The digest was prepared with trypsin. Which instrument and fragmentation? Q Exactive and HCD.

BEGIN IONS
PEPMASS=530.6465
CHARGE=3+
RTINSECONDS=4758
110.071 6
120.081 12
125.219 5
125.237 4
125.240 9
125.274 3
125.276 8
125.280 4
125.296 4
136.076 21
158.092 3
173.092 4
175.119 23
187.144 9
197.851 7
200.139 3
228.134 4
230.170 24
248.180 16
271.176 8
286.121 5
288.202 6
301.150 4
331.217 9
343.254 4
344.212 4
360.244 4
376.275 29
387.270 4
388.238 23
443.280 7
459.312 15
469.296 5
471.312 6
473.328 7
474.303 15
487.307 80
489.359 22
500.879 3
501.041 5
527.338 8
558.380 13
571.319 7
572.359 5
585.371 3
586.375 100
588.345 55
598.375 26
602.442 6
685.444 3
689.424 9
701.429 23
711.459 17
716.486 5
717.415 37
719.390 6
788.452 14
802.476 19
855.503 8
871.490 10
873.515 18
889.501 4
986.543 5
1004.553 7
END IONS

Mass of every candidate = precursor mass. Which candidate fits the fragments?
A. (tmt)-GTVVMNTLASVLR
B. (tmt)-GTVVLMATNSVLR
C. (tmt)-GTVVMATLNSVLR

C.

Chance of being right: 99%
Assignments: 175.119 y1 | 288.202 y2 | 387.270 y3 | 474.303 y4 | 588.345 y5 | 701.429 y6 | 802.476 y7 | 873.515 y8 | 1004.553 y9 | 388.238 b2 | 487.307 b3 | 586.375 b4 | 717.415 b5 | 788.452 b6 | 889.501 b7 | 158.092 y1-NH3 | 271.176 y2-NH3 | 571.319 y5-NH3 | 855.503 y8-H2O | 986.543 y9-H2O | 469.296 b3-H2O | 871.490 b7-H2O | 360.244 a2 | 459.312 a3 | 558.380 a4 | 689.424 a5 | 173.092 internal AT | 200.139 internal LN-CO | 228.134 internal LN | 301.150 internal NSV | 230.170 tag ion